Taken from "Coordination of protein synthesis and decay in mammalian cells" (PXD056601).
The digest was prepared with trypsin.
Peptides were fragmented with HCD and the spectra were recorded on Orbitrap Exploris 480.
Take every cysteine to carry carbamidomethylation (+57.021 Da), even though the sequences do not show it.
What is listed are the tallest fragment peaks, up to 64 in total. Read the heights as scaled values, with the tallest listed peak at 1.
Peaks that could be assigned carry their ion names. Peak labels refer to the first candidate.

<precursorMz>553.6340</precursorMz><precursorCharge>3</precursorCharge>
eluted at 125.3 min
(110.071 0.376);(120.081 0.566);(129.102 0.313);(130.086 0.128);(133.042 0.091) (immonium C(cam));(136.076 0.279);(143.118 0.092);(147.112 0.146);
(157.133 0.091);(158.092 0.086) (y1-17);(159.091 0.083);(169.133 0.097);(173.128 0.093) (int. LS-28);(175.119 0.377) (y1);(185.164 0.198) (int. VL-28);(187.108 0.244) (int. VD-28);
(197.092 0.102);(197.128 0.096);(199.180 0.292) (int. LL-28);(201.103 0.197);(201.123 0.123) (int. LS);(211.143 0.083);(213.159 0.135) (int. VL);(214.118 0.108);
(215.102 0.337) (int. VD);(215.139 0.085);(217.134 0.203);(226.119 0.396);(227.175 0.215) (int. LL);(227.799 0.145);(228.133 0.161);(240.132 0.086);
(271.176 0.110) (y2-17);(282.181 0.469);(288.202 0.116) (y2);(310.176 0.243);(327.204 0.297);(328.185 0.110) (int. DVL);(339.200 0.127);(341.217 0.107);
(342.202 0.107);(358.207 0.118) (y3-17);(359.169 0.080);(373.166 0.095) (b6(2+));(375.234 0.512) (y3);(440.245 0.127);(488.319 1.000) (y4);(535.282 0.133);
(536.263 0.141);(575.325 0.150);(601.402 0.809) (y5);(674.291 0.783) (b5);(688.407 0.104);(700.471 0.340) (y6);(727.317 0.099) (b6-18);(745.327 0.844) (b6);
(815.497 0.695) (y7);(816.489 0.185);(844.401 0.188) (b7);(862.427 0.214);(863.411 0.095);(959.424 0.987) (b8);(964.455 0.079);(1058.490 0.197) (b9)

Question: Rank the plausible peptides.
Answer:
1. ERLCDAVDVLLSLR | 99%